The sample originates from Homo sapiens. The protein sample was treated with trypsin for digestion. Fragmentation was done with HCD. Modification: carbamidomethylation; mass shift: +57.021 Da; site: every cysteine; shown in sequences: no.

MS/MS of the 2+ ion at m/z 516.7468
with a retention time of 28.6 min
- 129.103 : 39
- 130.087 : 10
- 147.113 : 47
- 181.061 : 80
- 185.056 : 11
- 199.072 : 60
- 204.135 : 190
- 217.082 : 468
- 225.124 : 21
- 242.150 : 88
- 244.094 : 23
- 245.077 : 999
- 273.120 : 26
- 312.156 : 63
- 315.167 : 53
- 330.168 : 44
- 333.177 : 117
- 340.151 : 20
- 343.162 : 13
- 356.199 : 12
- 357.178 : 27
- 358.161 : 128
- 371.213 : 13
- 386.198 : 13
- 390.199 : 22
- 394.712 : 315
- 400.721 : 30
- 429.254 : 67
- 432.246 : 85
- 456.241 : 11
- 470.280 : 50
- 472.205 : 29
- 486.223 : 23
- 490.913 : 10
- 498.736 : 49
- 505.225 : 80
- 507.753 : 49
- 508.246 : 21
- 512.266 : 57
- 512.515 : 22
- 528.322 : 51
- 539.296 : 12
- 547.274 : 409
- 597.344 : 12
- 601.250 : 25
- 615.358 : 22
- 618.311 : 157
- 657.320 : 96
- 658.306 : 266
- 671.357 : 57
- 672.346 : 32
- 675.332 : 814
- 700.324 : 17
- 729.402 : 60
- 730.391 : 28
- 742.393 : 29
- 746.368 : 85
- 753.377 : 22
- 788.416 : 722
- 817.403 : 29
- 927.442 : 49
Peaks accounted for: 147.113 is y1 +K; 204.135 is y2 +G; 333.177 is y3 +E; 432.246 is y4 +V; 547.274 is y5 +D; 675.332 is y6 +Q; 788.416 is y7 +I; 394.712 is y7++; 245.077 is b2 +DQ(deam); 358.161 is b3 +I; 486.223 is b4 +Q; 601.250 is b5 +D; 129.103 is y1-H2O; 130.087 is y1-NH3; 315.167 is y3-H2O; 657.320 is y6-H2O; 658.306 is y6-NH3; 386.198 is y7-NH3++; 340.151 is b3-H2O; 217.082 is a2; 330.168 is a3; 242.150 is int IQ; 244.094 is int QD; 343.162 is int QDV; 357.178 is int IQD; 472.205 is int QDVE
Sequence: DQ(deam)IQDVEGK
Estimated confidence: 0.99
Close rivals: nothing close
Molecular formula: C42H69N11O19; Share of listed intensity explained: 78%; Bond coverage: 7 of 8; Organism: Homo sapiens; Measured neutral mass: 1031.479 Da; Stretches of unproven order: D1-Q2